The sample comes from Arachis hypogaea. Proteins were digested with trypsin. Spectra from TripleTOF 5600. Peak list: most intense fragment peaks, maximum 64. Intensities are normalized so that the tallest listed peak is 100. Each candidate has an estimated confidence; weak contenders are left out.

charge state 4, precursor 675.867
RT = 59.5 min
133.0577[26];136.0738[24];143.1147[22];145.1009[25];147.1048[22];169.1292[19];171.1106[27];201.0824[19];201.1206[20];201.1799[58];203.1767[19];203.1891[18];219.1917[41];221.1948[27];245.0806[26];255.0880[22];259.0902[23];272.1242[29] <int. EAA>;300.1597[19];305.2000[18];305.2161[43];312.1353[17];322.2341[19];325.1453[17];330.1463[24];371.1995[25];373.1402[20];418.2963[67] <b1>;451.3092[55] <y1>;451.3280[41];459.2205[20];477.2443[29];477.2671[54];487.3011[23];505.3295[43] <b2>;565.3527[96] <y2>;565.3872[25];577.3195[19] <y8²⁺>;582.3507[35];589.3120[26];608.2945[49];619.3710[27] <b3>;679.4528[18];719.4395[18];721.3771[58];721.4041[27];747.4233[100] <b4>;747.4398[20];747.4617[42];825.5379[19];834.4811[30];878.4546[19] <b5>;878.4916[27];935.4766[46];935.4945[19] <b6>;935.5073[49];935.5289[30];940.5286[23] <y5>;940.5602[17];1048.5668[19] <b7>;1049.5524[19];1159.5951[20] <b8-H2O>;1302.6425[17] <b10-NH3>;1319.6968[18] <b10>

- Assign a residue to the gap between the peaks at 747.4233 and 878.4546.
  The difference is 131.0313, which corresponds to methionine (M), residue mass 131.0405.

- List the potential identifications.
  (itraq8)-LSNQMGLEAAVEAAADFLNK(itraq8) (very strong, 99%)

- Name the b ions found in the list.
  b1, b2, b3, b4, b5, b6, b7 and b10.